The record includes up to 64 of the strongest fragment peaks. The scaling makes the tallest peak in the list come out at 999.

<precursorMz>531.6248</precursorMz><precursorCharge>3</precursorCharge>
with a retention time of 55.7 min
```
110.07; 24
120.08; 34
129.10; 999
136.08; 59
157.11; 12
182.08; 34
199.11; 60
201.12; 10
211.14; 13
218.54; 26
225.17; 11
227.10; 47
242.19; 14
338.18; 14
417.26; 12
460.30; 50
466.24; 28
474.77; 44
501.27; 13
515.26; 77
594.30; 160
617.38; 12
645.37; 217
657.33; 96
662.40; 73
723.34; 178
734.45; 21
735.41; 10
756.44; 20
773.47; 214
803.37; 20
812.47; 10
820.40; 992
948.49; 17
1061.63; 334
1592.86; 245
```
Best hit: RLFDIKPEQQRY, probability 99%
Mods: none
Error: +3.4 ppm
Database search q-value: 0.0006
Protein match: Ribonuclease P protein subunit p29 (POP4, O95707)
Protein's organism: Homo sapiens
Observed mass: 1591.853 Da
Residues whose order the peaks leave open: R1-F3, D4-I5
Fragment matches:
820.40: y6+
1592.86: prec+
645.37: b5+
773.47: b6+
723.34: y5+
594.30: y4+
515.26: b4-NH3+
199.11: internal PE-CO
136.08: imm. Y
227.10: internal PE
182.08: y1+
120.08: imm. F
466.24: y3+
756.44: b6-NH3+
803.37: y6-NH3+
948.49: y7+
338.18: y2+
242.19: internal IK
417.26: b3+
617.38: a5+

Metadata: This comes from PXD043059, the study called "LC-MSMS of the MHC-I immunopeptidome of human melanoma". Source organism: Homo sapiens. Experimental condition: extract: MHC class I immunoprecipitated peptides. No protease step here; the peptides were measured undigested. Recorded on orbitrap.